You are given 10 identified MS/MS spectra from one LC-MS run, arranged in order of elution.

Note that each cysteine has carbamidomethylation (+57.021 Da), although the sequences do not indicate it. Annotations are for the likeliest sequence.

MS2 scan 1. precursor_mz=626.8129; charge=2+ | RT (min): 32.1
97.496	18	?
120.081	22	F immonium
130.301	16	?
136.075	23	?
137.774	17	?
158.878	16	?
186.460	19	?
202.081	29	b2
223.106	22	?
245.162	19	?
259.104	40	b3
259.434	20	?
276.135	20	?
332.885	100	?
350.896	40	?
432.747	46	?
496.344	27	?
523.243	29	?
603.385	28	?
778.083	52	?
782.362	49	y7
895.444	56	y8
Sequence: NSGVIFANDTSK (0.90)
Modified residues: none
Protein: SAM-dependent MTase RsmB/NOP-type domain-containing protein (GSPATT00010757001, A0CUX2)
Position in protein: 331-342
Taxon: Paramecium tetraurelia

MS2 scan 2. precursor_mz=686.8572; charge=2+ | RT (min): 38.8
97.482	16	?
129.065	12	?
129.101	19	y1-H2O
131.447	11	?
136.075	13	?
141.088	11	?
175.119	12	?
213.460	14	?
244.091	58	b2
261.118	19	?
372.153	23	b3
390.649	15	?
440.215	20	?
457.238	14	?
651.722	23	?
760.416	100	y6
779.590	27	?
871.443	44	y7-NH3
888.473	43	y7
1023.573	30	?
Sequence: QDQLQLEKENK (0.90)
Modified residues: none

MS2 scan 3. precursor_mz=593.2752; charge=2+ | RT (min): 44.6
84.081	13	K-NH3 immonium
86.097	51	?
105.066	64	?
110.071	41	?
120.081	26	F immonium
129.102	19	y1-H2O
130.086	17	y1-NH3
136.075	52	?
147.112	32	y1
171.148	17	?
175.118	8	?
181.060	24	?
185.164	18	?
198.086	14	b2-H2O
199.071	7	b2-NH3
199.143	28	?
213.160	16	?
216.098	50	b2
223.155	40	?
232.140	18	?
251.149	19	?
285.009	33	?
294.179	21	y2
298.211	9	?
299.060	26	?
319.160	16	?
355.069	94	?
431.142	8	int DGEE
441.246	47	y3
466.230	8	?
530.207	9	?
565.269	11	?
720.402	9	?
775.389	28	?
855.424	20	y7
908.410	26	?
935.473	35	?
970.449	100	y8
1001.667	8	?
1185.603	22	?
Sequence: SQDGEEVFFK (0.99)
Modified residues: none

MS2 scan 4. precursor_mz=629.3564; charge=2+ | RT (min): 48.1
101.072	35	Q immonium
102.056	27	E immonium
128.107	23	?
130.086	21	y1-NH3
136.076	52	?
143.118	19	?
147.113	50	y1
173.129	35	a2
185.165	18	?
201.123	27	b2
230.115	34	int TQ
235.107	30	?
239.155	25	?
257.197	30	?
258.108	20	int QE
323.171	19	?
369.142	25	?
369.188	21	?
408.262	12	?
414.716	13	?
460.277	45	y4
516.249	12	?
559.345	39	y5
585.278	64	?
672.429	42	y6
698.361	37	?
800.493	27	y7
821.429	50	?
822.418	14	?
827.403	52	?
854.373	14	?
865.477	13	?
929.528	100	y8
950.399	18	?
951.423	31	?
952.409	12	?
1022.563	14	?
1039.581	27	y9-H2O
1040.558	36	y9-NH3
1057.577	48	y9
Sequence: VTQEQLVEAIK (0.99)
Modified residues: none

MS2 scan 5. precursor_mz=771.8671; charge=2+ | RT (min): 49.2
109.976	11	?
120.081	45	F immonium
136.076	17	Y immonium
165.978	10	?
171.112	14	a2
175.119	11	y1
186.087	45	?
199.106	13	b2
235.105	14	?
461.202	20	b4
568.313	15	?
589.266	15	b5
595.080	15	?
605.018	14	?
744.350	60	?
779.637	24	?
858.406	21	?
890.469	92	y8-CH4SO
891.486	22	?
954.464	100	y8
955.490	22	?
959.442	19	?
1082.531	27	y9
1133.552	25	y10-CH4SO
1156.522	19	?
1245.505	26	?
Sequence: TPFDQPTYIM[Oxidation]TGR (0.90)
Modified residues: oxidation on M10

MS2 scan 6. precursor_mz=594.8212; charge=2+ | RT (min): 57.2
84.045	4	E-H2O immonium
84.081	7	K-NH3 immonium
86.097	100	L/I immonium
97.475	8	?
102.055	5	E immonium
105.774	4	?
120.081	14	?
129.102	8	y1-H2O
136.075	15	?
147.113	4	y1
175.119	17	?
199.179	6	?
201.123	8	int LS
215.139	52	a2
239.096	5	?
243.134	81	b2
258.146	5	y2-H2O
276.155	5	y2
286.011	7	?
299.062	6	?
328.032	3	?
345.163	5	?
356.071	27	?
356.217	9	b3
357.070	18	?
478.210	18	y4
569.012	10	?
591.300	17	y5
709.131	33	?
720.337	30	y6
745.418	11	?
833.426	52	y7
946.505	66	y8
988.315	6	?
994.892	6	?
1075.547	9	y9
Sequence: IEILELSDEK (0.99)
Modified residues: none

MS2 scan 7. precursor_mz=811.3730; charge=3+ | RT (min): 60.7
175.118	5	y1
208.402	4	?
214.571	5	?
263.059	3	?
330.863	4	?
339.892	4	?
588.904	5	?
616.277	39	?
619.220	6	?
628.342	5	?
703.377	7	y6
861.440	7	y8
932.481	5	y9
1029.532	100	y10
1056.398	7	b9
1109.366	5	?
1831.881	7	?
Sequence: AESSQYQDM[Oxidation]YAIPASANVLSDR (0.90)
Modified residues: oxidation on M9
Protein: Proteasome alpha-type subunits domain-containing protein (GSPATT00038556001, A0CI35)
Position in protein: 92-113
Taxon: Paramecium tetraurelia

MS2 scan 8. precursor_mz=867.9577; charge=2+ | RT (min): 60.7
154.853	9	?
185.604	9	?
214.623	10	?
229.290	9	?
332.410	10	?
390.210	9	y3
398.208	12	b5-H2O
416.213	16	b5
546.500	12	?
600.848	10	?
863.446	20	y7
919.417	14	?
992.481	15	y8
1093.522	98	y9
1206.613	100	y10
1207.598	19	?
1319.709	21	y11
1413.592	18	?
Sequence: ASSGLILTECTLVSQR (0.90)
Modified residues: only the fixed ones
Protein: NADH:flavin oxidoreductase/NADH oxidase N-terminal domain-containing protein (GSPATT00001737001, A0D6M9)
Position in protein: 51-66
Taxon: Paramecium tetraurelia

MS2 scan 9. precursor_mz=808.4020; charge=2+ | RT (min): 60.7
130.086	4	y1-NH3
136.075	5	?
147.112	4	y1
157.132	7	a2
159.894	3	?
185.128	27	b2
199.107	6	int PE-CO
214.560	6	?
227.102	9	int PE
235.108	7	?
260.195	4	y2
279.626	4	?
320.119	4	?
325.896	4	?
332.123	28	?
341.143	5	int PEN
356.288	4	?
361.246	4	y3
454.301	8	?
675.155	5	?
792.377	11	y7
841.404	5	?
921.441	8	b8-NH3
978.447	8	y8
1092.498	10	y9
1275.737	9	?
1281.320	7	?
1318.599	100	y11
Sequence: IALPENWNDSDTLK (0.99)
Modified residues: none
Protein: CRAL-TRIO domain-containing protein (GSPATT00014997001, A0DAM3)
Position in protein: 68-81
Taxon: Paramecium tetraurelia

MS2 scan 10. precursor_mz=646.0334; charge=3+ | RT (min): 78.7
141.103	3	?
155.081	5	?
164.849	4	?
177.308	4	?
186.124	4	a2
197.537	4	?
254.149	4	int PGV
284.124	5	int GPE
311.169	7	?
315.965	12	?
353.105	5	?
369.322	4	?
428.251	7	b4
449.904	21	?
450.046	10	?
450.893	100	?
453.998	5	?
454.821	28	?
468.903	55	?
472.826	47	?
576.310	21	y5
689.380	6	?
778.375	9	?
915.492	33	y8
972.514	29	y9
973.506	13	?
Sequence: NVTLIPGVGIGPEITNSVR (0.90)
Modified residues: none
Protein: Isopropylmalate dehydrogenase-like domain-containing protein (GSPATT00013309001, A0D476)
Position in protein: 34-52
Taxon: Paramecium tetraurelia

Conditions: Sample: Paramecium tetraurelia. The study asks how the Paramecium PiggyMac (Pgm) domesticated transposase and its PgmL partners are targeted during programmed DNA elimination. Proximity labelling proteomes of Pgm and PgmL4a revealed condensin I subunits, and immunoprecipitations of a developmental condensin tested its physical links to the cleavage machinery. Proteolysis was carried out with trypsin. Spectrometer: timsTOF Pro 2.